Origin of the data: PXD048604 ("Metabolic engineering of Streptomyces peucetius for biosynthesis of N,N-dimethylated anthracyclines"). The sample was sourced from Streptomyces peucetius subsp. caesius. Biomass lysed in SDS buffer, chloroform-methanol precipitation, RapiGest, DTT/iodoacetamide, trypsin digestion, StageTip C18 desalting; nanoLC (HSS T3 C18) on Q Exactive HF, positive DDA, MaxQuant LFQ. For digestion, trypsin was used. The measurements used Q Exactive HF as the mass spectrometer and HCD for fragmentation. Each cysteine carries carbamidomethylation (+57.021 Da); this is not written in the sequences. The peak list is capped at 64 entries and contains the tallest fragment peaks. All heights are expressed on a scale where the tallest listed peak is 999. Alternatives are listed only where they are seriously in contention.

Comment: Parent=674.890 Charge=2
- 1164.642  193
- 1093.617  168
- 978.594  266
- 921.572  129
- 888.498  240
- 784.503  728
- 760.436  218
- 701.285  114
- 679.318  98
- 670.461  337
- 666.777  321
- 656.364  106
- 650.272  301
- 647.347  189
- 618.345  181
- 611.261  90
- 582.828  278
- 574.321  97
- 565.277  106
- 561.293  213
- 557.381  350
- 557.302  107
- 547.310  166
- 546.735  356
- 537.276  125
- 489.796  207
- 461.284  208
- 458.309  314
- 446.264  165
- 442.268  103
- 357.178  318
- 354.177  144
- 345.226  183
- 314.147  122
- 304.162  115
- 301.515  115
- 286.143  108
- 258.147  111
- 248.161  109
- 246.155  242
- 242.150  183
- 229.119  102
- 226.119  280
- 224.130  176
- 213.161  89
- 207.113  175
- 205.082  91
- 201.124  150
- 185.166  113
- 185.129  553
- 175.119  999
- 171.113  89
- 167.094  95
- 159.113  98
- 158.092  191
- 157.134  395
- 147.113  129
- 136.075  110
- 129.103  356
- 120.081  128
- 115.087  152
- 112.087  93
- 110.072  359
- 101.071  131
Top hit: LAADGHNLVLVAR (near certain)
Formula: C59H101N19O17
Intensity explained: 55%
Cleavages seen: 12 of 12
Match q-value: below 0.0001
Species: Streptomyces peucetius
Neutral mass: 1347.765 Da
Order not fixed by the main ion series: none
Explained peaks: Imm-H 110.072, Imm-R-NH3 112.087, a2 157.134, y1-NH3 158.092, int. VA 171.113, y1 175.119, b2 185.129, int. LV-CO 185.166, int. LV 213.161, y2 246.155, y3 345.226, y4 458.309, y8²⁺ 461.284, y9²⁺ 489.796, a6 537.276, y10²⁺ 547.310, y5 557.381, b6 565.277, y11-NH3²⁺ 574.321, y11²⁺ 582.828, y12²⁺ 618.345, y6 670.461, b7 679.318, y7 784.503, y8 921.572, y9 978.594, y10 1093.617, y11 1164.642